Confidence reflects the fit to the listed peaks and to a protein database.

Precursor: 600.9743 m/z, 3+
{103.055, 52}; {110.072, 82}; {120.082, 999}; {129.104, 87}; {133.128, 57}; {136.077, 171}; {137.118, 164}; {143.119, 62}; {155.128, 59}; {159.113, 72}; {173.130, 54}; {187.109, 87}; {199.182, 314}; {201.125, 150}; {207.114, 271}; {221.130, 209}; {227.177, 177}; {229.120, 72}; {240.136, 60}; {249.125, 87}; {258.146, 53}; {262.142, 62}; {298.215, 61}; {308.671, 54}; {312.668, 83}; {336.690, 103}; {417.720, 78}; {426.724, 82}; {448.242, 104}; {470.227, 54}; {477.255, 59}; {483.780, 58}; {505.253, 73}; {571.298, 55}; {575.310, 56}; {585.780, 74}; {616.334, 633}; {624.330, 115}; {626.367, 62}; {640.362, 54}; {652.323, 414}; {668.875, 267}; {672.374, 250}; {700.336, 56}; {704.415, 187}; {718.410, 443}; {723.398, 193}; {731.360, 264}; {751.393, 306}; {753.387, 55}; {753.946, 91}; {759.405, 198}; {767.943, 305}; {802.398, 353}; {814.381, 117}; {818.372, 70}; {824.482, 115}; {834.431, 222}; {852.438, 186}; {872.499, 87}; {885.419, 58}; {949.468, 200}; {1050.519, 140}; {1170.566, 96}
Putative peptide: SRGFGFVTFADPASVDK (confident)
Chemical formula: C82H121N21O25; Theoretical neutral mass: 1799.8842 Da; Error: +9.3 ppm; Order taken from the database: S1-G5, P12-A13, S14-V15, D16-K17
Fragment annotation: 120.082 immonium F; 129.104 y1-H2O+; 159.113 int(SV-CO); 173.130 int(VT-CO); 187.109 int(SV); 201.125 int(VT); 221.130 int(TF-CO); 240.136 int(ASV-H2O); 249.125 int(TF); 258.146 int(ASV); 262.142 y2+; 308.671 y6++; 417.720 b8-H2O++; 426.724 b8++; 448.242 y4+; 470.227 int(PASVD); 505.253 b5+; 616.334 y6+; 624.330 a6+; 652.323 b6+; 723.398 a7+; 731.360 y7+; 751.393 b7+; 802.398 y8+; 834.431 b8-H2O+; 852.438 b8+; 949.468 y9+; 1050.519 y10+

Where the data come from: The sample is from Homo sapiens. Recorded for this sample: extract: whole proteome; method: triplex SILAC (light/medium/heavy), basic reversed-phase fractionation, Q Exactive; silac mix: light DMSO, medium lenalidomide 1 uM, heavy lenalidomide 10 uM; fraction: 17. Protein cleavage by trypsin. Fragmented by HCD.